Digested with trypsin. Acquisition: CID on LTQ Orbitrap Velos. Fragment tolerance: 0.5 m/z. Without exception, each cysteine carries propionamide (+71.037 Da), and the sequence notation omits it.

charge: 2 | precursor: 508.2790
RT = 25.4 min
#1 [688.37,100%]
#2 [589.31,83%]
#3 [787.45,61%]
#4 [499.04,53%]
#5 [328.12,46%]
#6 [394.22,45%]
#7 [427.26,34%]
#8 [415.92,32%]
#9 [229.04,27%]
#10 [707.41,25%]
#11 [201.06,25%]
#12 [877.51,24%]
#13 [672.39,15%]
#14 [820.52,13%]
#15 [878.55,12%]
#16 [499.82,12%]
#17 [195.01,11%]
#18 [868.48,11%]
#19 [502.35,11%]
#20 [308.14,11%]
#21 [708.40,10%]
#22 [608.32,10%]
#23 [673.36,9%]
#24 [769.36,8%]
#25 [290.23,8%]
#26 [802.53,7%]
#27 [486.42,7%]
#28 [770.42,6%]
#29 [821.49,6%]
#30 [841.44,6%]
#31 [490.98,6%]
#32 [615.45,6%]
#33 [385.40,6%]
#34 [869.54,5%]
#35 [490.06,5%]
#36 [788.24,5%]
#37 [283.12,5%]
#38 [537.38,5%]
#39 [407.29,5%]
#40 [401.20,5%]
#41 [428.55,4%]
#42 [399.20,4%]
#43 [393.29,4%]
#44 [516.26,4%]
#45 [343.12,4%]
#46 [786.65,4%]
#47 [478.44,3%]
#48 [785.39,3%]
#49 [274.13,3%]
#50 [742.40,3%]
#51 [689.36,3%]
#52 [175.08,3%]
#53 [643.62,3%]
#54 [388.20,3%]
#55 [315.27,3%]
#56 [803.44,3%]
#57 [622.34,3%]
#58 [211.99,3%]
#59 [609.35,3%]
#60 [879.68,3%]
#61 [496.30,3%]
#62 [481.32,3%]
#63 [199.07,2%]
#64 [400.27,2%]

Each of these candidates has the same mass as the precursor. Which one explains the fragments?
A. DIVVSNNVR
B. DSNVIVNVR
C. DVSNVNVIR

The answer is A, DIVVSNNVR.

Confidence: high
Matched peaks: {"175.08": "y(1)", "201.06": "a(2)", "229.04": "b(2)", "274.13": "y(2)", "328.12": "b(3)", "388.20": "y(3)", "394.22": "y(7)(2+)", "427.26": "b(4)", "496.30": "b(5)-H2O", "499.04": "p-H2O(2+)", "502.35": "y(4)", "589.31": "y(5)", "688.37": "y(6)", "689.36": "y(6) 13C", "742.40": "b(7)", "769.36": "y(7)-H2O", "787.45": "y(7)", "841.44": "b(8)"}